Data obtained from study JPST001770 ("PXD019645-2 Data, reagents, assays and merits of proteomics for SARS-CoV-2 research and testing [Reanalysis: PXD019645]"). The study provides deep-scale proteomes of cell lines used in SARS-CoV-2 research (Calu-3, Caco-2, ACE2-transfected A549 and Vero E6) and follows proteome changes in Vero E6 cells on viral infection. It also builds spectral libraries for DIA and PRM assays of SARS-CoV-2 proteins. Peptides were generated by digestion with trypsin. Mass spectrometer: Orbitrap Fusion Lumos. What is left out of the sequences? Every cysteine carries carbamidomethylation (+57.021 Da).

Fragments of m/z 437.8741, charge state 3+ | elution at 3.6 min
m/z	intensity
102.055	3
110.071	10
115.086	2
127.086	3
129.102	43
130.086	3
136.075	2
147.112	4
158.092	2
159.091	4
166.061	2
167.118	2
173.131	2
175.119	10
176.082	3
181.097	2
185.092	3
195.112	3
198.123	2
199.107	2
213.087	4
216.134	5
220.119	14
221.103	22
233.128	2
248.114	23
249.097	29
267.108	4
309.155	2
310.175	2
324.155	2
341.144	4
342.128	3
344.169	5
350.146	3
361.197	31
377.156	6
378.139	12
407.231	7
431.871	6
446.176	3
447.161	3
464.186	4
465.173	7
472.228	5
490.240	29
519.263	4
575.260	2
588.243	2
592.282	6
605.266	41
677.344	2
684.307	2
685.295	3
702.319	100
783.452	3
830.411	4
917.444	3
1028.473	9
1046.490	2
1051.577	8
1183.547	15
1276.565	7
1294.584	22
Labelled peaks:
175.119: y1
361.197: y2
490.240: y3
605.266: y4
702.319: y5
830.411: y6
917.444: y7
1046.490: y8
1183.547: y9
592.282: y9++
158.092: y1-NH3
344.169: y2-NH3
472.228: y3-H2O
588.243: y4-NH3
684.307: y5-H2O
685.295: y5-NH3
1028.473: y8-H2O
248.114: b2-H2O
249.097: b2-NH3
377.156: b3-H2O
378.139: b3-NH3
464.186: b4-H2O
465.173: b4-NH3
431.871: p-H2O+++
185.092: PD-CO internal
198.123: SK-H2O internal
213.087: PD internal
216.134: SK internal
267.108: HE internal
342.128: PDE internal
102.055: immonium E
110.071: immonium H
159.091: immonium W
Sequences that fit:
#1 QHESKPDEWR (prob. 99%)
PTMs: none; Calculated monoisotopic mass: 1310.6004 Da; Precursor error: +0.1 ppm; Measured neutral mass: 1310.600 Da; Order not fixed by the main ion series: none